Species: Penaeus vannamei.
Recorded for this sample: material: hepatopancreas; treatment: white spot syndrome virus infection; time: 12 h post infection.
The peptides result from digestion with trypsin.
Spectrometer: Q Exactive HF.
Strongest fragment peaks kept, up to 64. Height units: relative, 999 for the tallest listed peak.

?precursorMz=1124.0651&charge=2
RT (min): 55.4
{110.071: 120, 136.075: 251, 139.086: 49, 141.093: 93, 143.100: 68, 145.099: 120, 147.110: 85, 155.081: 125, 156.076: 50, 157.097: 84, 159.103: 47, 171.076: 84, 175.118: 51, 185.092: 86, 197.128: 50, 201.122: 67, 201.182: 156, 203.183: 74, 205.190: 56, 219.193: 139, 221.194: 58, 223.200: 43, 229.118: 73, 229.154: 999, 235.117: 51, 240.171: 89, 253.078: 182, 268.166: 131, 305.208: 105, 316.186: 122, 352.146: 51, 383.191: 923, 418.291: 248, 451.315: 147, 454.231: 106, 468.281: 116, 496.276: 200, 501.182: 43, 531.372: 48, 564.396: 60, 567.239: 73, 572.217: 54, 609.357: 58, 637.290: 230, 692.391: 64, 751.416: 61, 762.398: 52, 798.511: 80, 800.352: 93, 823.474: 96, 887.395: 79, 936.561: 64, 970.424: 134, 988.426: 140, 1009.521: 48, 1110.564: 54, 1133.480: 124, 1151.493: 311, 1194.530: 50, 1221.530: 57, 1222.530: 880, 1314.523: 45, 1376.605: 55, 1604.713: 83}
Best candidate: (itraq8)-GC(cam)DYSTYAPGIDIITSPL (99%)
Elemental formula: C93[13C]7H155N22[15N]O33S; Mass error: +3.2 ppm; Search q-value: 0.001; Peptide ends: one end was not made by the enzyme
Peak identities: 229.154 (y(2)), 383.191 (internal PGID), 1222.530 (b(8)), 1151.493 (b(7)), 136.075 (imm. Y), 637.290 (b(3)), 496.276 (internal PGIDI), 988.426 (b(6)), 970.424 (b(6)-H2O), 268.166 (internal PGI), 155.081 (internal PG), 1133.480 (b(7)-H2O), 316.186 (y(3)), 800.352 (b(4)), 185.092 (internal SP), 157.097 (internal SP-CO), 1604.713 (b(12)), 229.118 (internal ID), 201.122 (internal ID-CO), 609.357 (internal PGIDII), 1376.605 (b(10)), 352.146 (internal YST), 1194.530 (a(8))